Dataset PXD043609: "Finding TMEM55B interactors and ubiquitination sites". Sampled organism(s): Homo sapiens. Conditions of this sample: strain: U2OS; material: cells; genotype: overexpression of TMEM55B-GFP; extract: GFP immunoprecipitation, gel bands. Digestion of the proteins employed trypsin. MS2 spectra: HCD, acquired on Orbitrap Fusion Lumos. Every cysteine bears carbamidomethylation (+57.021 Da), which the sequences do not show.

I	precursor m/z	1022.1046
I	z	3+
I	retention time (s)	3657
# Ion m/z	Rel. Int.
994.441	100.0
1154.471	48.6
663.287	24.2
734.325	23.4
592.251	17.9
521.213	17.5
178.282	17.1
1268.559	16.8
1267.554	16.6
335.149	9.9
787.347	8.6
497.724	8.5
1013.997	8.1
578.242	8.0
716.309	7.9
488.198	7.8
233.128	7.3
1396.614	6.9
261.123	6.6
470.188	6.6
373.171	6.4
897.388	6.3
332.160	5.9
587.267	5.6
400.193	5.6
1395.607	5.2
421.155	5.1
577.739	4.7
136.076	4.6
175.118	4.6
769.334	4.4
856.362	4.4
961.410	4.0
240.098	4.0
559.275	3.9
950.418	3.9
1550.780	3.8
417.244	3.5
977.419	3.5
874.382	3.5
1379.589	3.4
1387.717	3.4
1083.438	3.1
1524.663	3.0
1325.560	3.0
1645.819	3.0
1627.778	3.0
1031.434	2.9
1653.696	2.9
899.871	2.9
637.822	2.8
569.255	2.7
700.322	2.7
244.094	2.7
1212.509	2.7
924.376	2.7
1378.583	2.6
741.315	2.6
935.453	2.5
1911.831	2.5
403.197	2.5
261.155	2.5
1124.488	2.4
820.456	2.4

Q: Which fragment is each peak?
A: y1 175.12; y2 335.15; y4 521.21; y5 592.25; y6 663.29; y7 734.33; y8 897.39; y9 994.44; y9++ 497.72; y10 1154.47; y10++ 577.74; y11 1267.55; y12 1395.61; b4 373.17; b5 488.20; b6 587.27; b7 716.31; b8 787.35; b9 874.38; b10 961.41; y9-NH3 977.42; y12-NH3 1378.58; b5-H2O 470.19; b6-H2O 569.26; b8-H2O 769.33; b9-H2O 856.36; a6 559.28; int(PY-CO) 233.13; int(NE) 244.09; int(PY) 261.12; int(PYA) 332.16; int(PYAA) 403.20; int(CPY) 421.16; imm. Y 136.08; y11 iso1 1268.56; y12-NH3 iso1 1379.59; y12 iso1 1396.61

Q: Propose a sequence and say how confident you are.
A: SGLDDVEASSSYSNEQQLCPYAAAGECR
Reliability: firm

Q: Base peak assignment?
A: m/z 994.441 is labelled y9, which refers to the last 9 residues (PYAAAGECR), charge 1+.